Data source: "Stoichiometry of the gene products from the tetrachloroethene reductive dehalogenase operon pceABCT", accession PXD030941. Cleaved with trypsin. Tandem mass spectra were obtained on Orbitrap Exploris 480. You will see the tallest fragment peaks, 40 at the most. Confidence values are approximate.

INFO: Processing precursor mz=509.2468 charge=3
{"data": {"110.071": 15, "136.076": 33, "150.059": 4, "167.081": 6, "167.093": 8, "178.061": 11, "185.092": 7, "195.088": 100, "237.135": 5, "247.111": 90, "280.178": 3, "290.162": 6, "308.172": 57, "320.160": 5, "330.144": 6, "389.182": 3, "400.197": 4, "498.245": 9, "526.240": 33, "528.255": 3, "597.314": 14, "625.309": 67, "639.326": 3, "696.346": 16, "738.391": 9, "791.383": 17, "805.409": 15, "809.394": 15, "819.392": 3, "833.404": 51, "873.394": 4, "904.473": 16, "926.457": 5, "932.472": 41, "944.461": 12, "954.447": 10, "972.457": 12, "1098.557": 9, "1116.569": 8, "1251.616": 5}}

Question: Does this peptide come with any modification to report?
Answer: No modifications to list.

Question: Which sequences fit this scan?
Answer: GHIPGAYHVPSYPM
Confidence in the match: 99%

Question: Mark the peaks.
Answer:
b2	195.088
y2	247.111
int PGAYHV	625.309
b3	308.172
b8	833.404
b9	932.472
Y immonium	136.076
int PGAYH	526.240
b7	696.346
a9	904.473
a8	805.409
H immonium	110.071
b11-H2O	1098.557
a2	167.093
int PS	185.092
int PS-H2O	167.081
b3-H2O	290.162
int HV	237.135
int YHV	400.197
y1	150.059
int PGAY	389.182
a3	280.178

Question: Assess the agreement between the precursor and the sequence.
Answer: m/z calculated: 509.2467. Resulting error: +0.1 ppm.

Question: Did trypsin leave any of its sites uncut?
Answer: It has none.

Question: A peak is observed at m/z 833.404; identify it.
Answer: m/z: 833.404 | Ion: b8 | Description: the first 8 residues (GHIPGAYH), charge 1+

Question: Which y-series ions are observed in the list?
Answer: y1 and y2.